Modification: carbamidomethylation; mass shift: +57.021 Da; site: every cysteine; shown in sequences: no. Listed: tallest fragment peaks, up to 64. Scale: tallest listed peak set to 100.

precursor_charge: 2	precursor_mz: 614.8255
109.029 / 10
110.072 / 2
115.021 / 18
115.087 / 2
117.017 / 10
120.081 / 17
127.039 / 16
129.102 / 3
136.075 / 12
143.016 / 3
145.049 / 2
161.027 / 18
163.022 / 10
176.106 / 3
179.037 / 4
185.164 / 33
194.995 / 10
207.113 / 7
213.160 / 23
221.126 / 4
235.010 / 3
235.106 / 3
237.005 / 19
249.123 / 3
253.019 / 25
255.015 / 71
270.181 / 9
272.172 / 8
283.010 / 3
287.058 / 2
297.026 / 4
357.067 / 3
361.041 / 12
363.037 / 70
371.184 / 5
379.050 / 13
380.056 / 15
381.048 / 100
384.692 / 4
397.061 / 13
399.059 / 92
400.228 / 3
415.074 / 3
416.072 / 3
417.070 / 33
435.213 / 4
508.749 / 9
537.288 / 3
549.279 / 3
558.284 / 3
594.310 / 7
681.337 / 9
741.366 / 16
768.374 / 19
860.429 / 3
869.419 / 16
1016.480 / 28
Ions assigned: 272.172 y2; 400.228 y3; 537.288 y4; 594.310 y5; 681.337 y6; 768.374 y7; 384.692 y7^2; 869.419 y8; 435.213 y8^2; 1016.480 y9; 508.749 y9^2; 558.284 y10^2; 213.160 b2; 549.279 y10-H2O^2; 185.164 a2; 110.072 H immonium; 120.081 F immonium
First choice: IVFTSSGHQPR - 0.99
Theoretical neutral mass: 1227.6360 Da; Bond coverage: 9 of 10; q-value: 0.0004

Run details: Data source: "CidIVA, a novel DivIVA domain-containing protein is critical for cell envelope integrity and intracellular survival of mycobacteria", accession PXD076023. Sample details: organism: Mycobacterium smegmatis; material: cell lysate immunoprecipitate; treatment: anti-FLAG pull-down; time: 12 h growth. Proteins were subjected to digestion with trypsin. Measured on orbitrap (HCD).